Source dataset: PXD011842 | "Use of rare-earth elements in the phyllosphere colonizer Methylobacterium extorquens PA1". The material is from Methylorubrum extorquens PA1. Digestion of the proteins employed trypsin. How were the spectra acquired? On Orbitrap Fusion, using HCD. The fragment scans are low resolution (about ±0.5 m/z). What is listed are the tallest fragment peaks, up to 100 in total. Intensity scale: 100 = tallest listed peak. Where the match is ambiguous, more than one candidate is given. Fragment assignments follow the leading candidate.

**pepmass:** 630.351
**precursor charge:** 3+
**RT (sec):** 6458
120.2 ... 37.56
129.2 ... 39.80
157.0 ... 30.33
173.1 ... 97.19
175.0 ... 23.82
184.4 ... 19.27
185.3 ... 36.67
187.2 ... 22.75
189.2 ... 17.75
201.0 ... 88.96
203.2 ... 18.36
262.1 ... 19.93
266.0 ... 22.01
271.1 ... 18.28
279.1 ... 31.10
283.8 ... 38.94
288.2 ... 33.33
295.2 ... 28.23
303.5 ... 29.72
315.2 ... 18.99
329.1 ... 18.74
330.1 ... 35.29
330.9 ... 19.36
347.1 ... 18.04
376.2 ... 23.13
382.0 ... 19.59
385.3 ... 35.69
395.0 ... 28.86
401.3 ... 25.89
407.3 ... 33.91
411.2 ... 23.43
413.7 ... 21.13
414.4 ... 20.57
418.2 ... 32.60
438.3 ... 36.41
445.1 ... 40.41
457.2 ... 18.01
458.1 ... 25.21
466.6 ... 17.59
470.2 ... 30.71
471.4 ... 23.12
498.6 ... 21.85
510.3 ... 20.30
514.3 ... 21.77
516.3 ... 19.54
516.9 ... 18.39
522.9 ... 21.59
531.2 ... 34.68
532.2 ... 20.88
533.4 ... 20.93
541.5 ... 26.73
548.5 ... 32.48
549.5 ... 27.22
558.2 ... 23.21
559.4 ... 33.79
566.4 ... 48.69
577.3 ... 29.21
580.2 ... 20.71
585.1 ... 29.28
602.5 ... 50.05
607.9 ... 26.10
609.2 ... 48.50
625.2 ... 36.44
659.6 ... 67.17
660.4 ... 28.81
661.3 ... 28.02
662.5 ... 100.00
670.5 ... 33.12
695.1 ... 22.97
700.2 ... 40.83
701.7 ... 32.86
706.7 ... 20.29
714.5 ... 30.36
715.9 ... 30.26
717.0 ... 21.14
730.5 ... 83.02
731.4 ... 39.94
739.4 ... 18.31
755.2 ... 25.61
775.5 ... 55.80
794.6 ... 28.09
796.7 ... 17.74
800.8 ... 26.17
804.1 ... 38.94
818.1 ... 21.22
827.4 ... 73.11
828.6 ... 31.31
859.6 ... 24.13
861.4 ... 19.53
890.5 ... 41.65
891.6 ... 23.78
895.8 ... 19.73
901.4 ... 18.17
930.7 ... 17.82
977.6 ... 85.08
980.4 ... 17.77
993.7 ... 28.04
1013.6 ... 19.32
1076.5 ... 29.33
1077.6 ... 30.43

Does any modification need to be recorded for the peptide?
No, none to report.

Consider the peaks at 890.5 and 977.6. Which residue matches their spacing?
They sit 87.1 apart, and that matches serine (S) (residue mass 87.0).

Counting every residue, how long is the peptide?
Number of residues: 17.

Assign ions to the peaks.
175.0 [y1 +R] | 288.2 [y2 +L] | 401.3 [y3 +L] | 548.5 [y4 +F] | 662.5 [y5 +N] | 775.5 [y6 +I] | 890.5 [y7 +D] | 977.6 [y8 +S] | 385.3 [b4] | 714.5 [b7 +AEE] | 407.3 [b8 2+ +V] | 438.3 [b5-H2O] | 173.1 [a2] | 120.2 [imm. F] | 891.6 [y7 isotope]

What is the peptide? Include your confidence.
TVLAAEEVVSDINFLLR, very high

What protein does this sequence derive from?
DUF3016 domain-containing protein (TK0001_0907, A0A2N9AJI3), residues 122 to 138.

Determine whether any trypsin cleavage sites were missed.
No, none.